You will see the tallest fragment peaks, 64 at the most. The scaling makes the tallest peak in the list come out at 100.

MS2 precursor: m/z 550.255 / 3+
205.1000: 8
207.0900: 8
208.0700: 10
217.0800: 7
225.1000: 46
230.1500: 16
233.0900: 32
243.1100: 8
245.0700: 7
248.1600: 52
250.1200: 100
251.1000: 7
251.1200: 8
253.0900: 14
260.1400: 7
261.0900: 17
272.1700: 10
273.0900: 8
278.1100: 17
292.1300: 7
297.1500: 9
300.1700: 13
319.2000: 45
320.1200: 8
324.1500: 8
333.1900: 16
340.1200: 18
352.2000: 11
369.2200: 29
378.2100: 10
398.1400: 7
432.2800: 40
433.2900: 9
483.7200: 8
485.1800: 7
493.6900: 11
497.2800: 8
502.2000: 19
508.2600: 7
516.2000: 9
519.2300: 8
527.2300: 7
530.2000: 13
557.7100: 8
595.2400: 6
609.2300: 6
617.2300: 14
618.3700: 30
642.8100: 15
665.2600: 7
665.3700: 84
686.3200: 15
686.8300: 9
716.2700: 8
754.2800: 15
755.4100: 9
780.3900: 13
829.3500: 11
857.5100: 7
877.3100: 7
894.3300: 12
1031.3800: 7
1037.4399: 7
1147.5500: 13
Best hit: NYSHDYNHWLATK 0.99
Modified residues: none
Chemical formula: C75H101N21O22
Calculated monoisotopic mass: 1647.7430 Da
Explained intensity: 54%
Bond coverage: 9 of 12
Protein's organism: Rattus norvegicus
Measured neutral mass: 1647.743 Da
Cleavage: one end was not made by the enzyme
Order not shown by the fragments: N1-Y2, Y6-N7, T12-K13
Assigned peaks:
* 230.1500 = y2-H2O
* 233.0900 = internal-YS-H2O
* 248.1600 = y2
* 250.1200 = a2
* 251.1000 = internal-YS
* 253.0900 = internal-HD
* 261.0900 = b2-NH3
* 278.1100 = b2
* 300.1700 = internal-WL
* 319.2000 = y3
* 378.2100 = y6++
* 432.2800 = y4
* 485.1800 = b4-NH3
* 502.2000 = b4
* 508.2600 = y8-NH3++
* 516.2000 = b8++
* 530.2000 = internal-HDYN
* 609.2300 = b9++
* 617.2300 = b5
* 618.3700 = y5
* 642.8100 = y10++
* 686.3200 = y11++
* 755.4100 = y6
* 877.3100 = b7-NH3
* 894.3300 = b7
* 1031.3800 = b8
* 1147.5500 = y9

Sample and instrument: Sample species: Rattus norvegicus. Digestion protease: trypsin. Measured on Q Exactive HF-X.